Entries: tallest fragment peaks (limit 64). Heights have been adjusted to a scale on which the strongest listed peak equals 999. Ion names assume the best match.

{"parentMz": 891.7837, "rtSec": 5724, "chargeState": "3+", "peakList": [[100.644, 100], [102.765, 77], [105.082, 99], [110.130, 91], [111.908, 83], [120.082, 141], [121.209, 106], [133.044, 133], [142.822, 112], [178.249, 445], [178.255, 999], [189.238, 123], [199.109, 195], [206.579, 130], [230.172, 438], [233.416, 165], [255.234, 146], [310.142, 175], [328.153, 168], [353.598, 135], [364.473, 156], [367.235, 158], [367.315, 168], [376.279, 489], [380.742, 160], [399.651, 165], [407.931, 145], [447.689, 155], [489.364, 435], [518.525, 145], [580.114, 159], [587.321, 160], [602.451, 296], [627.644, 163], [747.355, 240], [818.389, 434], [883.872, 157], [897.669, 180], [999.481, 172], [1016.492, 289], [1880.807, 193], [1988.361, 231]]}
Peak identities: 120.082 (immonium F), 133.044 (immonium C(cam)), 230.172 (cleaved tag), 310.142 (internal PTE-H2O), 328.153 (internal PTE), 367.235 (b(1)), 376.279 (y(1)), 489.364 (y(2)), 587.321 (b(3)), 602.451 (y(3)), 747.355 (b(4)), 818.389 (b(5)), 1016.492 (b(7))
Assignment: [TMT6plex]-HYGC[Carbamidomethyl]APTPTEFEC[Carbamidomethyl]YELLK[TMT6plex], 90%
Molecular formula: C115[13C]8H183N25[15N]2O35S2; Matched intensity: 40%; Cleavages seen: 8 of 17; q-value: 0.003; Protein match: Metal dependent phosphohydrolase (Dhaf_3139, B8G0A1); Precursor neutral mass: 2672.329 Da

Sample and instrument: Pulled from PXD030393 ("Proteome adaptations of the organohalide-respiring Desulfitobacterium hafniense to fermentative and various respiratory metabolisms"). The sample originates from Desulfitobacterium hafniense DCB-2. Experimental condition: strain: DCB-2; material: cells; extract: OFF-Gel peptide fraction; fraction: 03. The digesting enzyme was trypsin. MS/MS on Orbitrap Fusion Lumos, fragmentation by HCD.